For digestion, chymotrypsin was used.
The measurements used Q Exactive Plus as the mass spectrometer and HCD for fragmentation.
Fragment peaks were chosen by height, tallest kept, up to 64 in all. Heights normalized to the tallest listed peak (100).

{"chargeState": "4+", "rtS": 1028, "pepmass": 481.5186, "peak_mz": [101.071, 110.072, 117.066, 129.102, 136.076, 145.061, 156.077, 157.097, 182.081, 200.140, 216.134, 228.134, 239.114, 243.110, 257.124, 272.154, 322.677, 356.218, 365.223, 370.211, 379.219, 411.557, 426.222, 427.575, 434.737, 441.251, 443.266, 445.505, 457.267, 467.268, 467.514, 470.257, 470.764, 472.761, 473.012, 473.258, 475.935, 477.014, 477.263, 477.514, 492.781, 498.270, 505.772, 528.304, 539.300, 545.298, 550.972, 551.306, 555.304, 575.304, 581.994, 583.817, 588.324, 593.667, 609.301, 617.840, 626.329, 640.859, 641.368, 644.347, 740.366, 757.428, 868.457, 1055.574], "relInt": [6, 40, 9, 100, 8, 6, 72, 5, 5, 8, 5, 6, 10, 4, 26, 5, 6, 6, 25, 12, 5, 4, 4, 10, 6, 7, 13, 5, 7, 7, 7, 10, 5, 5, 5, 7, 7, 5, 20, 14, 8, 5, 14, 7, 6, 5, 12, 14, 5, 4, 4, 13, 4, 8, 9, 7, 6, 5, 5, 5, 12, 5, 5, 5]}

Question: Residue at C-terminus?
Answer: That is histidine (H).

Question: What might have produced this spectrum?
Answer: GSKNRTIGVAAKNQQITH, 99%

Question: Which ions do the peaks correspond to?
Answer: immonium Q 101.071 | immonium H 110.072 | a2+ 117.066 | internal GV-CO 129.102 | b2+ 145.061 | y1+ 156.077 | internal GV 157.097 | internal AK 200.140 | internal SK 216.134 | internal GVA 228.134 | y2-H2O+ 239.114 | internal NQ 243.110 | y2+ 257.124 | b5++ 272.154 | b6++ 322.677 | y3+ 370.211 | b7++ 379.219 | y7-NH3++ 426.222 | y7++ 434.737 | y16++++ 445.505 | b9++ 457.267 | y8++ 470.257 | b14+++ 475.935 | parent-H2O++++ 477.014 | parent-NH3++++ 477.263 | parent-NH3++++ M+1 477.514 | b10++ 492.781 | y4+ 498.270 | y9++ 505.772 | b11++ 528.304 | y15+++ 550.972 | y15+++ M+1 551.306 | y10++ 555.304 | y11-NH3++ 575.304 | y11++ 583.817 | y16+++ 593.667 | y5-NH3+ 609.301 | y5+ 626.329 | b13-NH3++ 640.859 | b6+ 644.347 | y6+ 740.366 | b7+ 757.428 | y7+ 868.457